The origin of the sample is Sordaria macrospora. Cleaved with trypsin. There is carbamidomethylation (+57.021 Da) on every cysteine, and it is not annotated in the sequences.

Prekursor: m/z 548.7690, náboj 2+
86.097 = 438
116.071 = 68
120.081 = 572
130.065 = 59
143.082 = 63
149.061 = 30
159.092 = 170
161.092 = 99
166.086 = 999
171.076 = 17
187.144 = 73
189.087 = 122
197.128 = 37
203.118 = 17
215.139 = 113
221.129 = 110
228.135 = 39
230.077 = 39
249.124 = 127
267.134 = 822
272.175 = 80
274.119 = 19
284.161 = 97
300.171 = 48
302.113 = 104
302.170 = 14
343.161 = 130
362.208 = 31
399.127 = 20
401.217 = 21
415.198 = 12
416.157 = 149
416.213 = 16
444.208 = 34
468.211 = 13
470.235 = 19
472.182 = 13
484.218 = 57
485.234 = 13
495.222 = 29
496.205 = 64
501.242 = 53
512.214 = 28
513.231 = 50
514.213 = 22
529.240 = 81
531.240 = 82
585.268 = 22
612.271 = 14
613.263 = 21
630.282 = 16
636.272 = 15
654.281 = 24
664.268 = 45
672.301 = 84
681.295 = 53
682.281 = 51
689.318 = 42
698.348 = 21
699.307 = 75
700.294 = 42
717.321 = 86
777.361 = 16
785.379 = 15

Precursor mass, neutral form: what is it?
Evaluating 2 × (m/z − 1.00728) gives 1095.523 Da.

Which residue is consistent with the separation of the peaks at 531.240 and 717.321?
That is a gap of 186.081, so it matches tryptophan (W) (residue mass 186.079).

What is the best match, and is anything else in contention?
STLNDWITF (confidence 0.99)

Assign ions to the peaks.
166.086  y1
267.134  y2
189.087  b2
302.170  b3
416.213  b4
531.240  b5
717.321  b6
249.124  y2-H2O
362.208  y3-H2O
777.361  y6-H2O
171.076  b2-H2O
284.161  b3-H2O
513.231  b5-H2O
514.213  b5-NH3
699.307  b6-H2O
700.294  b6-NH3
161.092  a2
187.144  internal TL-CO
197.128  internal TL-H2O
215.139  internal TL
228.135  internal LN
230.077  internal ND
272.175  internal WI-CO
274.119  internal DW-CO
300.171  internal WI
302.113  internal DW
343.161  internal LND
401.217  internal WIT
415.198  internal DWI
416.157  internal NDW
444.208  internal TLND
529.240  internal LNDW
86.097  imm. L/I
120.081  imm. F
159.092  imm. W

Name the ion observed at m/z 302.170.
m/z 302.170 is b3: the first 3 residues (STL), charge 1+.

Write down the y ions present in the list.
y1 and y2.